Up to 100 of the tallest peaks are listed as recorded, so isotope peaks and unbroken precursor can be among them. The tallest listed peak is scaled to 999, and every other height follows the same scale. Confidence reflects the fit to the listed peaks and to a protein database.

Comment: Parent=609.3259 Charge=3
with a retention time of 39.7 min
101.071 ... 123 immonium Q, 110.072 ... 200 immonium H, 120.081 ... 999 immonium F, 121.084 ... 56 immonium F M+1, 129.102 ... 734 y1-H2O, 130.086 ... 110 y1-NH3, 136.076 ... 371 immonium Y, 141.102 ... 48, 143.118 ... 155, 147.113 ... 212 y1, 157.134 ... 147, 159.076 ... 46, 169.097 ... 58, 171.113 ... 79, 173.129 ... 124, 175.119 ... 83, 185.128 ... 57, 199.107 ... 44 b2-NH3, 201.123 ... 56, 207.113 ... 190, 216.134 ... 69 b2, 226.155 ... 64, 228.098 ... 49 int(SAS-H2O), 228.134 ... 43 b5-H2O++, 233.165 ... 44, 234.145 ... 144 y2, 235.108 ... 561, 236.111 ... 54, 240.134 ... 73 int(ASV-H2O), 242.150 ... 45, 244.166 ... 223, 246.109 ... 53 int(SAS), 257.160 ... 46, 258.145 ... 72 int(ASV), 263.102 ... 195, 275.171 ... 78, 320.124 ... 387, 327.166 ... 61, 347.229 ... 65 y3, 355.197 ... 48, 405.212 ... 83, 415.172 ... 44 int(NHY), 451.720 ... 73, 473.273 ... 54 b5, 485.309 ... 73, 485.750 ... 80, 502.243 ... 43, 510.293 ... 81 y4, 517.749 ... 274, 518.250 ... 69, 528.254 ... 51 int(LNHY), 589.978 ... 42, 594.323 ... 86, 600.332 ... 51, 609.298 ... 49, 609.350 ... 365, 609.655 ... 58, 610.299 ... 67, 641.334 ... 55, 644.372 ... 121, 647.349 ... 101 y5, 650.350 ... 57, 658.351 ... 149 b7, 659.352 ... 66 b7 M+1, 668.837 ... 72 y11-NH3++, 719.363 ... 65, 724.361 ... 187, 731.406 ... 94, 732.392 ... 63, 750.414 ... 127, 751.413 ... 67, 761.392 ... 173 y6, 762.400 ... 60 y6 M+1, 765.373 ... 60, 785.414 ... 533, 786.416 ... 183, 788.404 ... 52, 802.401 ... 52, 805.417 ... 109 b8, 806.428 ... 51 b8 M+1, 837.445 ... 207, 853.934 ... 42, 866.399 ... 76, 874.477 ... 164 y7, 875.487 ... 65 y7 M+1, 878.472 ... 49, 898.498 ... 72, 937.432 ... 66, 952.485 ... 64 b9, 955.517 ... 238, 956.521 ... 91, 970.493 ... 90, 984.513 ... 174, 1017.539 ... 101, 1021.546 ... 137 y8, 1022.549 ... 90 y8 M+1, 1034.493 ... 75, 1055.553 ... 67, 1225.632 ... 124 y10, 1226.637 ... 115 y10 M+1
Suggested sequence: KSASVQGFFLNHYLSK
Confidence: secure, 99%
PTMs: none
Calculated mass: 1824.9523 Da
Share of listed intensity explained: 41%
Bond coverage: 12 of 15
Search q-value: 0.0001
Protein: Prostaglandin reductase 3 (PTGR3, Q8N4Q0)
Protein positions: 296-311
Organism: Homo sapiens
Order not shown by the fragments: K1-S2, A3-V5

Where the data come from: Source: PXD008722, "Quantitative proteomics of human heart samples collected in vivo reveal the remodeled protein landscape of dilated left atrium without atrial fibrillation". Organism: Homo sapiens. Recorded for this sample: material: right atrium biopsy; clinical group: mitral valve regurgitation; fraction: 6. Digestion of the proteins employed trypsin. These are HCD spectra acquired on Q Exactive.